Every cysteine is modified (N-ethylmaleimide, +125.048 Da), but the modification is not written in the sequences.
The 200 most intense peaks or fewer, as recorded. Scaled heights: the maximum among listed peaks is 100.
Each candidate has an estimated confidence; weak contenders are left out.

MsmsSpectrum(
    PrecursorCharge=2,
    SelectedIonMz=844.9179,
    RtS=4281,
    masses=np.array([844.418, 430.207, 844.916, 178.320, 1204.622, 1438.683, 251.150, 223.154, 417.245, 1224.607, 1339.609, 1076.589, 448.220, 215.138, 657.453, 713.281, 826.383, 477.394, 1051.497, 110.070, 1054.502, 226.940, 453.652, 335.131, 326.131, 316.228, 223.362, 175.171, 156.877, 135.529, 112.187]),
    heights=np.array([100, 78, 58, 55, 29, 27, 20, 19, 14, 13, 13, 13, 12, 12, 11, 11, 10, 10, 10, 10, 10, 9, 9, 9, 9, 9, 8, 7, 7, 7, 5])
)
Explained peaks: 1054.50: y(9), 1224.61: y(11) +GL, 1339.61: y(12) +D, 1438.68: y(13) +V, 251.15: b(2) +HL, 223.15: a(2), 844.92: precursor^2, 110.07: imm(H)
Assignment: HLVDGLEALGQDMYK
Chance of being right: 90%
Theoretical neutral mass: 1687.8240 Da
Precursor error: -1.6 ppm
Intensity explained: 28%
Bonds covered: 4 of 14
Residues the ladder does not order: H1-L2, G5-L6, E7-K15

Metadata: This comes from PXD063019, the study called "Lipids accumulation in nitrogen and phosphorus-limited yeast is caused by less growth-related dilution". The study's record names Yarrowia lipolytica and Rhodotorula toruloides. Proteolysis: trypsin. Note that fragmentation was by HCD.